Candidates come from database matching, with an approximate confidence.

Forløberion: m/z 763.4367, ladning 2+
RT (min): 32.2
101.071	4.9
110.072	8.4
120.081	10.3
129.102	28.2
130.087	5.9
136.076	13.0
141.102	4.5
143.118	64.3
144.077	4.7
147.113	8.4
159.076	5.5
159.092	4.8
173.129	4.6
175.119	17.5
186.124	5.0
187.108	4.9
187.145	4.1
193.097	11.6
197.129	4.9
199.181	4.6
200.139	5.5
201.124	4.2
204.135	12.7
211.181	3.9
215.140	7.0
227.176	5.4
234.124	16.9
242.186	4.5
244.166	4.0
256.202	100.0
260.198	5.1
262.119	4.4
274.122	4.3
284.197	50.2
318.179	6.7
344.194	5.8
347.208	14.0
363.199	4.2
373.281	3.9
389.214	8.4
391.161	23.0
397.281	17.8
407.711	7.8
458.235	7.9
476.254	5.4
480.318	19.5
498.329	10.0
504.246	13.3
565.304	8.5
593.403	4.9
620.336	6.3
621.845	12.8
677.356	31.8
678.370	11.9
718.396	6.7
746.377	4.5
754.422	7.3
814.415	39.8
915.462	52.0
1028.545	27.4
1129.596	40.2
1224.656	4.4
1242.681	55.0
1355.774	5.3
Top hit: [Carbamidomethyl]-LILTLTHGSAVSTR
Confidence: moderate
Other candidates: n/a
Identified fragments:
- immonium H, 110.072
- a1, 143.118
- internal SA, 159.076
- y1, 175.119
- internal VS, 187.108
- internal LT-CO, 187.145
- internal LT-H2O, 197.129
- internal IL-CO, 199.181
- internal LT, 215.140
- internal IL, 227.176
- a2, 256.202
- b2, 284.197
- y3, 363.199
- b3, 397.281
- y8++, 407.711
- y9++, 458.235
- b4-H2O, 480.318
- b4, 498.329
- y11++, 565.304
- b5-H2O, 593.403
- y6, 620.336
- y12++, 621.845
- y7, 677.356
- y8, 814.415
- y9, 915.462
- y10, 1028.545
- y11, 1129.596
- y12, 1242.681
- y13, 1355.774

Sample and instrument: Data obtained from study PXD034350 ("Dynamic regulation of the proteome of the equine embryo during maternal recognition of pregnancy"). Derived from Equus caballus. Sample conditions: material: embryo (conceptus). Enzyme: trypsin. Run on Q Exactive HF, fragmented with HCD.